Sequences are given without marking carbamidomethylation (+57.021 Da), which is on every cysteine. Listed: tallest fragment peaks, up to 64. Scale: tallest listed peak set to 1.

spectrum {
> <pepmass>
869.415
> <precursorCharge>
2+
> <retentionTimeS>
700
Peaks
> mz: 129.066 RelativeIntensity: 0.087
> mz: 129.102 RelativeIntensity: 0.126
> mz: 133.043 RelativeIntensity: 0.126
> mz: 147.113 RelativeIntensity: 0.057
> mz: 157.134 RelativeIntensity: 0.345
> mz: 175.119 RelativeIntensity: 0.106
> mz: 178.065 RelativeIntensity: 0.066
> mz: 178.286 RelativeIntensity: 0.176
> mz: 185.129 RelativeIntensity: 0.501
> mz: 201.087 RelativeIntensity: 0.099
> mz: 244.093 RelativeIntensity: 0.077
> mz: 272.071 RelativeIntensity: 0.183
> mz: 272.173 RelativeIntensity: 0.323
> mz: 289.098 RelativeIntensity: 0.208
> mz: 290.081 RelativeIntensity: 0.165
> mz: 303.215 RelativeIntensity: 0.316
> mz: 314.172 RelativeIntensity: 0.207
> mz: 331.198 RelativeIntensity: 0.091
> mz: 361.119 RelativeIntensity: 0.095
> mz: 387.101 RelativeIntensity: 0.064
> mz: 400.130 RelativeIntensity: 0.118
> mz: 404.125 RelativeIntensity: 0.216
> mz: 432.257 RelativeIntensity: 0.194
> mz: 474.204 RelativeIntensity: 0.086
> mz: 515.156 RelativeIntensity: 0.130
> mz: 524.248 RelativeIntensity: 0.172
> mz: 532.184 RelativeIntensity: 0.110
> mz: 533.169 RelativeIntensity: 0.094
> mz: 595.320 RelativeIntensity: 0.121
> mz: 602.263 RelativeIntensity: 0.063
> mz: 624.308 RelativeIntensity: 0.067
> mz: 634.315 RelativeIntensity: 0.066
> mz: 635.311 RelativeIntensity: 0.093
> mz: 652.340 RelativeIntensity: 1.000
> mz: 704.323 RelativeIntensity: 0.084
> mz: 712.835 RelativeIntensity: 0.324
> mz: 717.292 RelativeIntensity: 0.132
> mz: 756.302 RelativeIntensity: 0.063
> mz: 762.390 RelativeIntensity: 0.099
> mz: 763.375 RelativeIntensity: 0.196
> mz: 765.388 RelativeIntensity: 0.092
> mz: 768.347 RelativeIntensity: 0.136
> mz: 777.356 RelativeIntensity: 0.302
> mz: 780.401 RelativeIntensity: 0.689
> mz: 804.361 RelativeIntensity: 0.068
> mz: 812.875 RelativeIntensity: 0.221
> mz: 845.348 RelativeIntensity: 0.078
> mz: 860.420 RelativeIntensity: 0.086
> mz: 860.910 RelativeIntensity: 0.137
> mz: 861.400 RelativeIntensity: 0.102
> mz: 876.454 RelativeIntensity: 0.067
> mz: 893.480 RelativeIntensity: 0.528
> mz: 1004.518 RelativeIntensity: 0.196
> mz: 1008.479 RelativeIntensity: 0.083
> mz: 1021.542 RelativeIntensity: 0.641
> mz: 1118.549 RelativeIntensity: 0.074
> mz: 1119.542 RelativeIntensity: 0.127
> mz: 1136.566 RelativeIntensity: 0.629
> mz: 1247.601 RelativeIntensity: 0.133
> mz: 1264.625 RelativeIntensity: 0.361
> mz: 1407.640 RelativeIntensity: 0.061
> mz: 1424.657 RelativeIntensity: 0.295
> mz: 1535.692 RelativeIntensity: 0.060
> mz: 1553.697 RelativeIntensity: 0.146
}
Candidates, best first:
#1 LAECQDQLQGYERK (confidence 0.99)
Chemical formula: C72H116N22O26S | Share of listed intensity explained: 86% | Cleavages seen: 13 of 13 | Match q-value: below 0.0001 | Protein match: Outer dense fiber protein 2 (Odf2, A3KGV1) | Residues: 610-623 | Residues the ladder does not order: none
Identified fragments: 129.102 y1-H2O, 133.043 imm C(cam), 147.113 y1, 157.134 a2, 185.129 b2, 201.087 int AE, 244.093 int QD, 272.071 int EC-H2O, 289.098 int CQ, 290.081 int EC, 303.215 y2, 314.172 b3, 361.119 int AEC, 404.125 int CQD, 432.257 y3, 474.204 b4, 532.184 int CQDQ, 533.169 int ECQD, 595.320 y4, 602.263 b5, 624.308 y10-NH3 2+, 635.311 y5-NH3, 652.340 y5, 704.323 y11-NH3 2+, 712.835 y11 2+, 717.292 b6, 762.390 y6-H2O, 763.375 y6-NH3, 768.347 y12-H2O 2+, 777.356 y12 2+, 780.401 y6, 804.361 y13-NH3 2+, 812.875 y13 2+, 845.348 b7, 860.420 precursor-H2O 2+, 860.910 precursor-NH3 2+, 876.454 y7-NH3, 893.480 y7, 1004.518 y8-NH3, 1021.542 y8, 1118.549 y9-H2O, 1119.542 y9-NH3, 1136.566 y9, 1247.601 y10-NH3, 1264.625 y10, 1407.640 y11-NH3, 1424.657 y11, 1535.692 y12-H2O, 1553.697 y12

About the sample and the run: Source organism: Mus musculus. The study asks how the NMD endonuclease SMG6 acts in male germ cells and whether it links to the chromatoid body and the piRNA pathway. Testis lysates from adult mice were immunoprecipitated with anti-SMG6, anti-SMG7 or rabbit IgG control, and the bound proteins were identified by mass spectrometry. The sample: material: chromatoid body from testis; genotype: control (Smg6 floxed, Ngn3-Cre negative); extract: DDX4 immunoprecipitation (chromatoid body isolation). Proteins were proteolysed with trypsin. For these measurements the instrument was LTQ Orbitrap Elite and fragmentation was done by HCD.